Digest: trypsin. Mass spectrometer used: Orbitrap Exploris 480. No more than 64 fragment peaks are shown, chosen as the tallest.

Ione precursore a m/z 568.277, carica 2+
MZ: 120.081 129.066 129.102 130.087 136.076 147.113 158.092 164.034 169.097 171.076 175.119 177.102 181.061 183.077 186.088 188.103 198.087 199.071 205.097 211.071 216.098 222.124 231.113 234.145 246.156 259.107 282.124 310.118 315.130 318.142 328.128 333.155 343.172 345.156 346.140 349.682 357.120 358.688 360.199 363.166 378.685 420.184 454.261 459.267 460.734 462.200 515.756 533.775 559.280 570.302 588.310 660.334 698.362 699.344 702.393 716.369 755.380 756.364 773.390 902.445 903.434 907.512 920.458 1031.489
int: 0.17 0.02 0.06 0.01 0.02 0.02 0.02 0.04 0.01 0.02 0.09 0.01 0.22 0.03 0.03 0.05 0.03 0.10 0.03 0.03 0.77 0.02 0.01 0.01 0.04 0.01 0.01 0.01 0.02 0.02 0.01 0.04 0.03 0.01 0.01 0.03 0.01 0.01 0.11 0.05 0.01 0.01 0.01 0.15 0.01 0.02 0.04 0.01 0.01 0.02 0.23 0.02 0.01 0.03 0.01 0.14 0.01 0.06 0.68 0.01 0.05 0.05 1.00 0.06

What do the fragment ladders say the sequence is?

For precursor m/z 568.277 and charge 2+: neutral mass 1134.539 Da.

y ions: C-terminus first, starting mass water plus a proton (19.018):
y1 175.119: +156.101 = R
y2 246.156: +71.037 = A
y3 360.199: +114.043 = N
y4 459.267: +99.068 = V
y5 588.310: +129.043 = E
y6 716.369: +128.059 = Q
y7 773.390: +57.021 = G
y8 920.458: +147.068 = F
Between the last y ion and the whole peptide (MH+): 215.09 = maybe N + T, or Q + S; order not shown

b ions: N-terminus first, starting mass one proton (1.007):
b2 216.098: +215.091 = maybe N + T, or Q + S; order not shown
b3 363.166: +147.068 = F
b4 420.184: +57.018 = G

These steps get as far as <gap 215.091>FGQEVNAR, leaving the gaps open.

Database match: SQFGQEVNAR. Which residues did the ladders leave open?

SQ weighs 215.091, for the gap of 215.091.
Total: 1134.542 Da calculated, 1134.539 Da from the precursor.

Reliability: confident, 99%
Peak annotations: 175.119 [y1 +R], 246.156 [y2 +A], 360.199 [y3 +N], 459.267 [y4 +V], 588.310 [y5 +E], 716.369 [y6 +Q], 358.688 [y6++], 773.390 [y7 +G], 920.458 [y8 +F], 460.734 [y8++], 216.098 [b2 +SQ], 363.166 [b3 +F], 420.184 [b4 +G], 158.092 [y1-NH3], 343.172 [y3-NH3], 570.302 [y5-H2O], 698.362 [y6-H2O], 699.344 [y6-NH3], 349.682 [y6-H2O++], 755.380 [y7-H2O], 756.364 [y7-NH3], 378.685 [y7-NH3++], 902.445 [y8-H2O], 903.434 [y8-NH3], 1031.489 [y9-NH3], 515.756 [y9-H2O++], 198.087 [b2-H2O], 199.071 [b2-NH3], 345.156 [b3-H2O], 346.140 [b3-NH3], 188.103 [a2], 177.102 [int. FG-CO], 186.088 [int. GQ], 205.097 [int. FG], 315.130 [int. GQE], 333.155 [int. QFG], 462.200 [int. FGQE], 120.081 [imm(F)]